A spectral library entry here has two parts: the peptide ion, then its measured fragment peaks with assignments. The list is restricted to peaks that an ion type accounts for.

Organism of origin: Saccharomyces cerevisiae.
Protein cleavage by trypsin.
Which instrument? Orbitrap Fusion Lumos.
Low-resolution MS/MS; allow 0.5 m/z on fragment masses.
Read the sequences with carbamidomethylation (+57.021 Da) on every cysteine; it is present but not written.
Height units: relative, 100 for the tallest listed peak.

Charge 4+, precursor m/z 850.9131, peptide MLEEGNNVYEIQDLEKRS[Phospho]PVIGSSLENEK
136.0 <11> [Imm-Y]
147.2 <6> [y1+]
217.1 <100> [a2+]
245.1 <24> [b2+]
259.2 <9> [y2-NH3+]
373.1 <6> [y3-NH3+]
374.2 <10> [b3+]
390.3 <13> [y3+]
519.4 <6> [y4+]
806.5 <7> [y7+]
812.5 <5> [y14++]
839.0 <9> [y21+++]
863.4 <20> [y8+]
864.5 <6> [y8+ 13C]
884.6 <6> [y16-H3PO4++]
933.7 <6> [y16++]
976.5 <11> [y9+]
1006.1 <8> [y18-H3PO4++]
1111.8 <8> [y19++]
1172.6 <11> [y11+]
1173.7 <9> [y11+ 13C]
1176.5 <11> [y20++]
1209.0 <42> [y21-H3PO4++]
1258.0 <25> [y21++ or y22-H3PO4++]
Confidence in the match: 99%

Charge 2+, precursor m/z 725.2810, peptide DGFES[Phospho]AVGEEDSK
129.2 <100> [y1-H2O+]
147.1 <62> [y1+]
234.0 <70> [y2+]
478.3 <65> [y4+]
566.0 <75> [y10++]
664.3 <81> [y6+]
763.4 <62> [y7+]
903.5 <48> [y9-H3PO4+]
Confidence in the match: 99%